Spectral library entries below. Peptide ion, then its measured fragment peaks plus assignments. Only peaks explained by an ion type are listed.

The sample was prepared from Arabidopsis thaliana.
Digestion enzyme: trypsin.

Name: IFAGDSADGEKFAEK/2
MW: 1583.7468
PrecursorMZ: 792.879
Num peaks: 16
120.081 60 imm F
129.102 82 y(1)-18
147.112 34 y(1)
233.164 100 a(2)
261.158 90 b(2)
622.360 14 y(5)
627.286 12 y(12)^2+
662.804 26 y(13)^2+
736.342 18 y(14)^2+
736.841 21 y(14)^2+ isotope
808.422 21 y(7)
923.463 16 y(8)
1081.509 20 y(10)
1196.540 16 y(11)
1253.566 42 y(12)
1324.593 69 y(13)
Confidence: 99%